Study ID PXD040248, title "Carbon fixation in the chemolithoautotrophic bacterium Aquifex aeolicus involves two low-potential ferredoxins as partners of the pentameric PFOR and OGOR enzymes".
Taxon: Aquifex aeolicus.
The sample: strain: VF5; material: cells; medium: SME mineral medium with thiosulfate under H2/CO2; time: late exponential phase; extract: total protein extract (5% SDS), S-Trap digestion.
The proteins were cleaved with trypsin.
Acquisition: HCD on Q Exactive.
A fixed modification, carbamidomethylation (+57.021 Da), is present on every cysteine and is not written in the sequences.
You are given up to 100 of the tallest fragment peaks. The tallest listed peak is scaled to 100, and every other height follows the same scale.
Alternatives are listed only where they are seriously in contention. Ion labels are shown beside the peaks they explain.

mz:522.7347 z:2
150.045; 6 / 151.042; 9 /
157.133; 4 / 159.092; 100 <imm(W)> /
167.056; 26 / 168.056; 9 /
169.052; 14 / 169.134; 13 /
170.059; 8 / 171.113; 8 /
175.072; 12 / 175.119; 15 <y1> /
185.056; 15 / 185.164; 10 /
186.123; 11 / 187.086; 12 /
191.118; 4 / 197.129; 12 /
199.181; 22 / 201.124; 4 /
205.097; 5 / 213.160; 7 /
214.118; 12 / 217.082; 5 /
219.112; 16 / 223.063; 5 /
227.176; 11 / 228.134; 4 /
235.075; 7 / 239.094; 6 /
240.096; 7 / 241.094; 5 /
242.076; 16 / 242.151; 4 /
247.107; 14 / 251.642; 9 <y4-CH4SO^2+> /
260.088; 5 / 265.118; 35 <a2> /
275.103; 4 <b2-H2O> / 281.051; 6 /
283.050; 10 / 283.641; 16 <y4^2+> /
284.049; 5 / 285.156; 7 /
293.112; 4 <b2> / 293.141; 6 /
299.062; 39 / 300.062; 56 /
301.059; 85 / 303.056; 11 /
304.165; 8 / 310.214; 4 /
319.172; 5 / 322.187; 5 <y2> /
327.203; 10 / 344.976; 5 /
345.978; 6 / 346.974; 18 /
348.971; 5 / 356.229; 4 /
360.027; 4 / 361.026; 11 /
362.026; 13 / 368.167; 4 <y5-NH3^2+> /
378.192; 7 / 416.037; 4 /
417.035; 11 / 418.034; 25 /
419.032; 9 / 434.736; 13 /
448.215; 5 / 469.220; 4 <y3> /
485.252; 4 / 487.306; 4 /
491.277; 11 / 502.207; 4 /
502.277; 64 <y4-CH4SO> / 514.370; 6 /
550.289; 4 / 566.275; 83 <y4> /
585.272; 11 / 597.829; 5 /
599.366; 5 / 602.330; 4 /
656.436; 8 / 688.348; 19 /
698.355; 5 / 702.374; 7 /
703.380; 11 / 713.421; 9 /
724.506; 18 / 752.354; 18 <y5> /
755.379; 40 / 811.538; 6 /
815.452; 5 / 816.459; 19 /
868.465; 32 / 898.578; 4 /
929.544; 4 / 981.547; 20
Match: EYWPM(ox)FR
Probability correct: 0.99
Molecular formula: C50H65N11O12S
Theoretical neutral mass: 1043.4535 Da
Precursor error: +1.3 ppm
Intensity explained: 27%
Backbone bonds with an ion: 5 of 6
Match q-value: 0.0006
Protein's organism: Aquifex aeolicus
Observed mass: 1043.455 Da